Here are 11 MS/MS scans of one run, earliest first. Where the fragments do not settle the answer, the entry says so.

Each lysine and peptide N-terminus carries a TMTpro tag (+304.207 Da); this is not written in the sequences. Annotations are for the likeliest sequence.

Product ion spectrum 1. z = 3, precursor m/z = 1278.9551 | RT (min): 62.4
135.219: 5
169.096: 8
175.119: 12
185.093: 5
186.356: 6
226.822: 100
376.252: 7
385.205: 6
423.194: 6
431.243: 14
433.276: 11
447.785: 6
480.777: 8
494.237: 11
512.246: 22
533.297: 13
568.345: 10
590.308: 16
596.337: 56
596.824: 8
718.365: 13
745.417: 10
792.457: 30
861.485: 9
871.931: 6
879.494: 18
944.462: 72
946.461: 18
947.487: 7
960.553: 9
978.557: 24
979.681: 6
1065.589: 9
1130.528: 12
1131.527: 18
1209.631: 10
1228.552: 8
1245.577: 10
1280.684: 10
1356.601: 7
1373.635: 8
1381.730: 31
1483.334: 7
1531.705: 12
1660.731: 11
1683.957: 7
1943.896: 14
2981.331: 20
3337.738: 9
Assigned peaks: y(1) 175.119, y(5) 590.308, y(6) 718.365, y(8) 944.462, y(10) 1130.528, b(1) 376.252, b(2) 433.276, b(3) 596.337, b(5) 792.457, b(6) 879.494, b(7) 978.557, b(8) 1065.589, b(11) 1280.684, b(12) 1381.730, b(6)-H2O 861.485, b(7)-H2O 960.553, a(3) 568.345, int. PA 169.096, int. PS 185.093, int. PAASNA 512.246
Peptide: AGYPVSVSSGATPAASNAPSVESAQNGEPEQGNMLR
How sure: good
PTMs: only the fixed ones
Formula: C154[13C]7H257N45[15N]2O59S

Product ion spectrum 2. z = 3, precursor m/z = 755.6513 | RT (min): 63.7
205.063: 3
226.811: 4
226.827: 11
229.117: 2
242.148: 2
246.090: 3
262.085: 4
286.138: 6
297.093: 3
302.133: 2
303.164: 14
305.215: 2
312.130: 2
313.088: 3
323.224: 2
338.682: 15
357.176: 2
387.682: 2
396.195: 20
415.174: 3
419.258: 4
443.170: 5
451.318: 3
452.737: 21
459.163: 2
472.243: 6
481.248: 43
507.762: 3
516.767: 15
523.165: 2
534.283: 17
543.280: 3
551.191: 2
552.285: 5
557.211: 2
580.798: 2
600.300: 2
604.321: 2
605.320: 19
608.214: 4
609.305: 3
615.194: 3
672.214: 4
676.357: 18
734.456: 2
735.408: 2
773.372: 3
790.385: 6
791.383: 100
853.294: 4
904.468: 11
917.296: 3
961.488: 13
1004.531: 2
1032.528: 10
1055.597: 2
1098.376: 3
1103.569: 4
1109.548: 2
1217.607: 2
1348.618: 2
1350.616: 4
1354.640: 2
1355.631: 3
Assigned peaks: y(2) 297.093, y(6) 615.194, y(7) 672.214, y(10) 917.296, b(1) 419.258, b(2) 534.283, b(3) 605.320, b(4) 676.357, b(5) 791.383, b(6) 904.468, b(7) 961.488, b(8) 1032.528, b(9) 1103.569, b(11) 1217.607, y(6)-CH4SO 551.191, y(7)-CH4SO 608.214, y(10)-CH4SO 853.294, y(13)-CH4SO 1098.376, b(5)-H2O 773.372, a(8) 1004.531, int. GM(ox) 205.063, int. DL 229.117, int. LGA 242.148, int. GGM 246.090, int. GGM(ox) 262.085, int. DLG 286.138, int. ADLG 357.176, tag ion 305.215
Peptide: NDAADLGAAGGMGGMGGM(ox)GGM(ox)M
How sure: fair
Alternatives: NDAADLGAAGGMGGMGGM(ox)GGMM(ox) [speculative]; NDAADLGAAGGMGGMGGMGGM(ox)M(ox) [speculative]

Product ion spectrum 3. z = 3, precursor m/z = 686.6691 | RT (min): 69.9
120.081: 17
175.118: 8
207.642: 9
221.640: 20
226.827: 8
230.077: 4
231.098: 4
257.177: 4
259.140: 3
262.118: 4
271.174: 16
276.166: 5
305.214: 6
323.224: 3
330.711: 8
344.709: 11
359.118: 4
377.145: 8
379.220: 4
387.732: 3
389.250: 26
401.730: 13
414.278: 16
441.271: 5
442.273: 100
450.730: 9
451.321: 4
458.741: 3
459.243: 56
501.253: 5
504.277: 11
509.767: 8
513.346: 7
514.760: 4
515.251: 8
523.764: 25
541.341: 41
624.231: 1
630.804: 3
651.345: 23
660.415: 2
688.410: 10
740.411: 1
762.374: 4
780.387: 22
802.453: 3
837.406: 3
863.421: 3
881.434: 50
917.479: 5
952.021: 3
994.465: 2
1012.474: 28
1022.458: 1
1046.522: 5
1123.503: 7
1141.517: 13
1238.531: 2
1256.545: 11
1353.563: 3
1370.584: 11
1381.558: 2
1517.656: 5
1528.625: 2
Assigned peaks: y(1) 175.118, y(2) 276.166, y(3) 389.250, y(4) 504.277, y(5) 651.345, y(6) 780.387, y(7) 881.434, y(8) 1012.474, y(9) 1141.517, y(10) 1256.545, y(11) 1370.584, y(12) 1517.656, b(1) 442.273, b(1)++ 221.640, b(2) 541.341, b(2)++ 271.174, b(3) 688.410, b(3)++ 344.709, b(4) 802.453, b(4)++ 401.730, b(5) 917.479, b(5)++ 459.243, b(6) 1046.522, b(6)++ 523.764, y(2)-NH3 259.140, y(6)-H2O 762.374, y(7)-H2O 863.421, y(8)-H2O 994.465, y(9)-H2O 1123.503, y(10)-H2O 1238.531, y(11)-NH3 1353.563, b(5)-NH3++ 450.730, b(6)-H2O++ 514.760, b(6)-NH3++ 515.251, b(8)-H2O++ 630.804, a(1) 414.278, a(2) 513.346, a(3) 660.415, int. ND 230.077, int. TE 231.098, int. FN 262.118, int. NDE 359.118, int. FND 377.145, immonium F 120.081, tag ion 305.214
Peptide: HVFNDEMTEFDLTR
How sure: firm
PTMs: only the fixed ones
Formula: C84[13C]7H137N21[15N]2O29S

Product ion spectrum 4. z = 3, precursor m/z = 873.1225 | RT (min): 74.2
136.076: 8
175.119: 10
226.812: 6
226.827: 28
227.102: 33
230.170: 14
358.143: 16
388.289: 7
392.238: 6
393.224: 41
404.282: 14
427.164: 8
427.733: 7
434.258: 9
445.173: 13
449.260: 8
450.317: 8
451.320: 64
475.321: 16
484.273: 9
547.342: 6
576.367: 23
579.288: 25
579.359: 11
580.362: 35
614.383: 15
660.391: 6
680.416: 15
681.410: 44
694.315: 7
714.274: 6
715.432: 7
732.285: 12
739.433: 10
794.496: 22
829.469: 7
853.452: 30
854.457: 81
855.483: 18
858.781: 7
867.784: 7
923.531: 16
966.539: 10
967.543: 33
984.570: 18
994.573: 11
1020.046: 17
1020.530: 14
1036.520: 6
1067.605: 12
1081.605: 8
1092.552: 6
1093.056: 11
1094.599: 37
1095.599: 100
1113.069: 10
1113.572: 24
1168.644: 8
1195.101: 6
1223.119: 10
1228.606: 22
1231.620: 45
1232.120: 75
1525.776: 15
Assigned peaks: y(1) 175.119, y(3) 393.224, y(5) 579.288, y(6) 694.315, y(19)++ 1092.552, b(1) 434.258, b(2) 547.342, b(4)++ 392.238, b(5)++ 449.260, b(7) 1067.605, b(15)++ 1020.046, b(17)++ 1113.069, b(9)-NH3++ 660.391, y(19)++ isotope 1093.056, b(17)++ isotope 1113.572
Peptide: ELVHNVALRVEETEDADAFR
How sure: good
PTMs: only the fixed ones
Formula: C107[13C]7H182N30[15N]2O38

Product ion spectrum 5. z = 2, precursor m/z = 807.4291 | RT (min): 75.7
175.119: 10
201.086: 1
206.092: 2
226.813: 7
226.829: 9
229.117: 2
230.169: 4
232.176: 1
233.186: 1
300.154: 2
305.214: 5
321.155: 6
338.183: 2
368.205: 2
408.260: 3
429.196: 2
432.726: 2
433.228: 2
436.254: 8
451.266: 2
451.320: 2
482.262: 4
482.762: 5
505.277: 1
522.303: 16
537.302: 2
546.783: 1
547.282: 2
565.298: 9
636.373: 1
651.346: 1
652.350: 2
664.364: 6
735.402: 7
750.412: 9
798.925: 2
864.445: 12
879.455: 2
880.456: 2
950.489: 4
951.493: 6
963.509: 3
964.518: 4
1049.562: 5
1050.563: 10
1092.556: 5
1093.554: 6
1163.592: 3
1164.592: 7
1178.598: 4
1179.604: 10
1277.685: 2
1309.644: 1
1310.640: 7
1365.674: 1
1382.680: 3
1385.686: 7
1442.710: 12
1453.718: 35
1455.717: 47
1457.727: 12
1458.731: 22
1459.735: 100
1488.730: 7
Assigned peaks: y(1) 175.119, y(2) 338.183, y(3) 451.266, y(4) 522.303, y(5) 651.346, y(6) 750.412, y(7) 879.455, y(8) 950.489, y(9) 1049.562, y(10) 1178.598, b(1) 436.254, b(2) 565.298, b(3) 664.364, b(4) 735.402, b(5) 864.445, b(6) 963.509, b(7) 1092.556, b(8) 1163.592, y(2)-NH3 321.155, y(4)-NH3 505.277, b(2)-H2O 547.282, a(1) 408.260, a(2) 537.302, a(3) 636.373, int. EVA 300.154, int. EVAE 429.196, tag ion 305.214, y(7) isotope 880.456, b(6) isotope 964.518, b(7) isotope 1093.554
Peptide: MEVAEVEALYR
How sure: firm
PTMs: only the fixed ones
Formula: C65[13C]7H117N15[15N]2O22S

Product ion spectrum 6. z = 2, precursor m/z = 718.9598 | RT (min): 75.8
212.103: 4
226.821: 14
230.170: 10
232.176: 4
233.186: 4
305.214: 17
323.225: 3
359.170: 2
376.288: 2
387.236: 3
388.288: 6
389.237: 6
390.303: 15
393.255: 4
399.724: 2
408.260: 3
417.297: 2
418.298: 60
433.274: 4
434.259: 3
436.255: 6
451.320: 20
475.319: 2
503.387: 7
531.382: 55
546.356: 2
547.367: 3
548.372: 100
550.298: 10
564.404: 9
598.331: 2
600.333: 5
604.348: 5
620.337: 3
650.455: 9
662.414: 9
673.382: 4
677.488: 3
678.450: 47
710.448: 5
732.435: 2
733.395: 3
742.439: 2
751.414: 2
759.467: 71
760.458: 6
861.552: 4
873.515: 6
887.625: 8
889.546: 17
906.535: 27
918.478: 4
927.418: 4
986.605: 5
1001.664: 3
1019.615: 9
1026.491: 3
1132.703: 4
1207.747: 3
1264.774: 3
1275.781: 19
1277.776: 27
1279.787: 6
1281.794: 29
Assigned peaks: y(1) 451.320, y(2) 548.372, y(3) 662.414, y(4) 759.467, y(5) 906.535, y(6) 1019.615, b(1) 418.298, b(2) 531.382, b(3) 678.450, b(5) 889.546, b(6) 986.605, y(4)-NH3 742.439, a(1) 390.303, a(2) 503.387, a(3) 650.455, a(5) 861.552, p-NH3++ 710.448, int. PN 212.103, int. FPN 359.170, tag ion 305.214
Peptide: LIFPNPK
How sure: firm
PTMs: only the fixed ones
Formula: C57[13C]14H115N11[15N]4O15

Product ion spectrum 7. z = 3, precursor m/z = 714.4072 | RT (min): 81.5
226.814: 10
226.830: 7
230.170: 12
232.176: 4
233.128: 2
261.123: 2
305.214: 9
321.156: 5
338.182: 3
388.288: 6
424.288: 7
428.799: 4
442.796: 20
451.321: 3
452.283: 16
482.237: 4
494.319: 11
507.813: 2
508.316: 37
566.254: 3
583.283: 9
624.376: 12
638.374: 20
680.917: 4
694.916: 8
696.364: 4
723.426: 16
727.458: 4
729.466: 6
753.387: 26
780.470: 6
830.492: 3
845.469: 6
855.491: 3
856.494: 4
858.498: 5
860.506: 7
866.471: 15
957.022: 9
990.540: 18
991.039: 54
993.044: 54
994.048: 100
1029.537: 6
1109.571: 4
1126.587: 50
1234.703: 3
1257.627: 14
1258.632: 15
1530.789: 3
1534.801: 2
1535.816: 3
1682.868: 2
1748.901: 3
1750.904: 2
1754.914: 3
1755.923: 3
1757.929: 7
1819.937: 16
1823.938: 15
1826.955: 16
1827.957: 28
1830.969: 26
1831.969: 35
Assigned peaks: y(2) 338.182, y(4) 482.237, y(5) 583.283, y(6) 696.364, y(7) 753.387, y(8) 866.471, y(9) 1029.537, y(10) 1126.587, y(11) 1257.627, y(12)++ 845.469, b(1) 452.283, b(2)++ 442.796, b(3)++ 508.316, b(5)++ 638.374, b(6)++ 694.916, b(7)++ 723.426, b(9)++ 830.492, y(2)-NH3 321.156, y(5)-NH3 566.254, y(10)-NH3 1109.571, a(1) 424.288, tag ion 305.214, y(11) isotope 1258.632
Peptide: FKMPYIGLTGSYR
How sure: firm
PTMs: only the fixed ones
Formula: C88[13C]14H159N19[15N]4O24S

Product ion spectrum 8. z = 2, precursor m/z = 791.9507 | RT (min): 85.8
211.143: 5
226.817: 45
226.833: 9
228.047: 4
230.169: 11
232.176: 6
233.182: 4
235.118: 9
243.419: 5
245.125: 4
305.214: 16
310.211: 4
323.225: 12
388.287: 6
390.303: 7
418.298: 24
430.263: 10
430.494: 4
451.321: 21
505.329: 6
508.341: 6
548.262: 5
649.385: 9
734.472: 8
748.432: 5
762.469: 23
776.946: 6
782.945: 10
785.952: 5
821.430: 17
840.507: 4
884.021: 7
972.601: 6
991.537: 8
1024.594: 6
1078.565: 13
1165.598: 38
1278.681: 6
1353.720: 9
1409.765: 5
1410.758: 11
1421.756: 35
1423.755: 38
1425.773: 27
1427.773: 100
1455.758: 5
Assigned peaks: y(7) 821.430, y(9) 991.537, y(10) 1078.565, y(11) 1165.598, b(1) 418.298, b(2) 505.329, b(4) 649.385, b(5) 762.469, b(7) 972.601, y(2)-NH3 245.125, a(1) 390.303, a(5) 734.472, p-H2O++ 782.945, tag ion 305.214
Peptide: ISSGLPIFAMSR
How sure: firm
PTMs: only the fixed ones
Formula: C65[13C]7H120N16[15N]2O19S

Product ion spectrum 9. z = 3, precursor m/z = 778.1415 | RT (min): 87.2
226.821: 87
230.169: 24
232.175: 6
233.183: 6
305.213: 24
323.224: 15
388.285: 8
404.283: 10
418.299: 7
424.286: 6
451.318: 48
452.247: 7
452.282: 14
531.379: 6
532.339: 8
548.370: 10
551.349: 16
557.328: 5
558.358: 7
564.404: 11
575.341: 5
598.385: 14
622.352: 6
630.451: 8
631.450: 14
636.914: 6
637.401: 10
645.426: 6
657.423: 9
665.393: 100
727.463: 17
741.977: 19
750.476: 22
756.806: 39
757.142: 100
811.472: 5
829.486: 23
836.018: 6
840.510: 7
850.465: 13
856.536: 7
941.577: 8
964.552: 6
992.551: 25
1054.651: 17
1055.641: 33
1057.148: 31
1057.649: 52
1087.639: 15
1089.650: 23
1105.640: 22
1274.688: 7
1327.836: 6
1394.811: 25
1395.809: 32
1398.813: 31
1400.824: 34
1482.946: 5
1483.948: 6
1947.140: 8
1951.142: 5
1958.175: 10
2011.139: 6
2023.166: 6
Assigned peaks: y(1) 451.318, y(2) 598.385, y(4) 840.510, y(5)++ 636.914, y(7) 1482.946, y(7)++ 741.977, b(1) 452.247, b(3) 622.352, b(5) 850.465, b(9)++ 811.472, b(3)-CH4SO 558.358, b(4)-CH4SO 657.423, p-CH4SO+++ 756.806, tag ion 305.213, p-CH4SO+++ isotope 757.142, y(7) isotope 1483.948
Peptide: M(ox)GLVEPLKELFK
How sure: good
PTMs: oxidation on M1
Formula: C90[13C]21H185N17[15N]6O27S

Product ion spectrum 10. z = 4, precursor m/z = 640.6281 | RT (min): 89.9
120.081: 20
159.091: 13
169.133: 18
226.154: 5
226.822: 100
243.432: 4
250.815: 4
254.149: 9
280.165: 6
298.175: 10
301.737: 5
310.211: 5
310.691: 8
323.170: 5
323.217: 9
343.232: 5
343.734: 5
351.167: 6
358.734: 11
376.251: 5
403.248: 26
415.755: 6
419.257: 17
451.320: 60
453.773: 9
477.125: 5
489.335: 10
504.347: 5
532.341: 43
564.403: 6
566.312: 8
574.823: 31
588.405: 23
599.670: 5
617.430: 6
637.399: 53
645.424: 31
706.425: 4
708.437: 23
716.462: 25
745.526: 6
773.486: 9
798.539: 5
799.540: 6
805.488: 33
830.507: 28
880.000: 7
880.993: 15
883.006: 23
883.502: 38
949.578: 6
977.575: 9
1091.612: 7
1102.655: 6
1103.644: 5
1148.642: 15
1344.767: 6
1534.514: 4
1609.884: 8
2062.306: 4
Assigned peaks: y(1) 451.320, y(2) 637.399, y(3) 708.437, y(4) 805.488, y(4)++ 403.248, y(5)++ 453.773, y(7) 1102.655, b(1) 419.257, b(2) 532.341, b(3) 645.424, b(4) 716.462, b(5) 773.486, b(6) 830.507, b(7) 977.575, b(8) 1091.612, b(9) 1148.642, b(11) 1344.767, y(2)-NH3++ 310.691, a(2) 504.347, a(3) 617.430, a(7) 949.578, int. GPV 254.149, int. PVT-H2O 280.165, int. PVT 298.175, int. PVL 310.211, immonium F 120.081, immonium W 159.091
Peptide: NLLAGGFNGPVLPVTPAWK
How sure: firm
PTMs: only the fixed ones
Formula: C109[13C]14H193N25[15N]4O29

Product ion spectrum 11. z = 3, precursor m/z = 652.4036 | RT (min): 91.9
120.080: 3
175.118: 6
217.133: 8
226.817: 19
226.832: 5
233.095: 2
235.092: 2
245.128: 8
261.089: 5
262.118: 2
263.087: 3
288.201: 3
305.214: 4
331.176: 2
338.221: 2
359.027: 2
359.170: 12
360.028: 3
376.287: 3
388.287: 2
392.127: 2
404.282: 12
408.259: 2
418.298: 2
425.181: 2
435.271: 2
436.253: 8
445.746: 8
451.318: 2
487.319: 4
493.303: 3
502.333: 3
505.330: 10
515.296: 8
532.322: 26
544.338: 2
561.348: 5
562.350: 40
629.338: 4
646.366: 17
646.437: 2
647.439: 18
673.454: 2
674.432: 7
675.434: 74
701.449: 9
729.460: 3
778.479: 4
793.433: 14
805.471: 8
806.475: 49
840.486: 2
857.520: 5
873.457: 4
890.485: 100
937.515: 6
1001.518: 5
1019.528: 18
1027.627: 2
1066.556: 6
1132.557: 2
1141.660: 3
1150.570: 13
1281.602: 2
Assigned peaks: y(1) 175.118, y(2) 288.201, y(4) 502.333, y(6) 729.460, y(7) 857.520, y(9) 1027.627, y(10) 1141.660, b(1) 418.298, b(2) 505.330, b(4) 701.449, y(7)-NH3 840.486, b(2)-H2O 487.319, a(4) 673.454, tag ion 305.214
Peptide: LSPVLNGLQNLTLLR
How sure: good
PTMs: only the fixed ones
Formula: C82[13C]7H156N22[15N]2O24
Further peaks fit a co-eluting peptide: VTGIMMEPFNPFLR/3 at m/z 652.68, with y(3) 435.271, y(4) 532.322, b(3) 562.350, y(5) 646.366, b(4) 675.434, y(6) 793.433, b(5) 806.475, y(7) 890.485, b(6) 937.515, y(8) 1019.528, b(7) 1066.556, y(9) 1150.570, y(10) 1281.602

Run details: Cleavage enzyme: trypsin. Run on Orbitrap Fusion Lumos.